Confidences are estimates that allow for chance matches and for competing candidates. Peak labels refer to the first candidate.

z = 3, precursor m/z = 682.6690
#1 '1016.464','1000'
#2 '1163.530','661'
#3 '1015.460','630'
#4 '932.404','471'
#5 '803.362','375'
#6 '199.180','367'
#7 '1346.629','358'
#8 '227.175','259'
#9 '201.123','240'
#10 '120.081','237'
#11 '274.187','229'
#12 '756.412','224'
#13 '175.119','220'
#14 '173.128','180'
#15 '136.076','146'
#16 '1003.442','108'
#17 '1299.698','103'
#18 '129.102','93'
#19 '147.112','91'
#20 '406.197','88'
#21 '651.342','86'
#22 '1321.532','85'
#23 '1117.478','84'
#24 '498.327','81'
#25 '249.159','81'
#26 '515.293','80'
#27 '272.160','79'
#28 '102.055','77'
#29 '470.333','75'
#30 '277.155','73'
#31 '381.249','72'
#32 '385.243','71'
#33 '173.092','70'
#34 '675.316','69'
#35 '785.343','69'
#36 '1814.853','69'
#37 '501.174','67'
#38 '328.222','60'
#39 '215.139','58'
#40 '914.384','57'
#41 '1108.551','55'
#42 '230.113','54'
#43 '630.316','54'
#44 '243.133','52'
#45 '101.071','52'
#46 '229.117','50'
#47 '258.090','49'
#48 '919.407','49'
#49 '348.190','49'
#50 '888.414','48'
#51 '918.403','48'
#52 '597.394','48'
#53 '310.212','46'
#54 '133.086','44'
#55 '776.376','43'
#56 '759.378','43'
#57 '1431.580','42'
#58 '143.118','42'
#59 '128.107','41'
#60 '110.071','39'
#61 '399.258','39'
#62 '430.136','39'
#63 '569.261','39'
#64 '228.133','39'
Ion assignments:
175.119	y1 +R
274.187	y2 +V
803.362	y7
932.404	y8 +E
1003.442	y9 +A
1117.478	y10 +N
1321.532	y12 +GM[+15.9949]
227.175	b2 +IL
328.222	b3 +T
399.258	b4 +A
498.327	b5 +V
597.394	b6 +V
914.384	y8-H2O
1431.580	y13-H2O
310.212	b3-H2O
381.249	b4-H2O
199.180	a2
470.333	a5
272.160	internal-TAV
385.243	internal-LTAV
101.071	immonium Q
102.055	immonium E
Sequence: ILTAVVQGM[+15.9949]NAEEGNNDVR, near certain, 99%
Modified residues: oxidation on M9
Elemental formula: C83H140N26O32S
Mass error: +0.2 ppm
Intensity explained: 35%
Precursor neutral mass: 2044.985 Da

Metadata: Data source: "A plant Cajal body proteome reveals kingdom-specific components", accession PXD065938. Sampled organism(s): Nicotiana benthamiana. Sample details: material: leaf nuclear fractions and isolated Cajal bodies; extract: fluorescence-activated sorted nuclei and particles, crosslink reversed; method: label-free, Orbitrap Exploris 480, top20 HCD; pooled peak list. The digestion used trypsin. Peaks come from MaxQuant's processed lists, in which most multiply charged fragments are given as 1+.